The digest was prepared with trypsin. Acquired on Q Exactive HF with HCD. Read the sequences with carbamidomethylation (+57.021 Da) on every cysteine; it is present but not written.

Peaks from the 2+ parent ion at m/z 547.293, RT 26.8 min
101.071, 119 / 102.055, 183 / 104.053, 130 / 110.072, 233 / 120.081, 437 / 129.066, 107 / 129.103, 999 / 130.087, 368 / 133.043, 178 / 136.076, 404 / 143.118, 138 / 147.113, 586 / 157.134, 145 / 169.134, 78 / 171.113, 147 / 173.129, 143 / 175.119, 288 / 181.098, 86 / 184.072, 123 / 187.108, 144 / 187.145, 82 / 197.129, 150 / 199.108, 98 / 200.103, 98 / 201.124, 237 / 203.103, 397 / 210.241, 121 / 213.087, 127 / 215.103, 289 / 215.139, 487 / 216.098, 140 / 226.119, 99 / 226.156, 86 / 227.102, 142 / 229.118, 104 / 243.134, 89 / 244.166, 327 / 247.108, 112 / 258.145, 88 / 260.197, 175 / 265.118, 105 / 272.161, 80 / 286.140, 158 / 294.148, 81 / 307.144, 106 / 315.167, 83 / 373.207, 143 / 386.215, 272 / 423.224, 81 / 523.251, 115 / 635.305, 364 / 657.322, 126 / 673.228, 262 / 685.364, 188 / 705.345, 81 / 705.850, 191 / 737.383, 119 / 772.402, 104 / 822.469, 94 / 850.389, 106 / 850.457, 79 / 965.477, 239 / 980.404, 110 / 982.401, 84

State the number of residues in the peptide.
9 residues long.

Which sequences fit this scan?
KDTMNMILK - 99%

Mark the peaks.
y1 +K at 147.113 | y2 +L at 260.197 | y7 at 850.457 | y8 +D at 965.477 | y1-18 at 129.103 | y1-17 at 130.087 | b2-18 at 226.119 | b2-17 at 227.102 | imm M at 104.053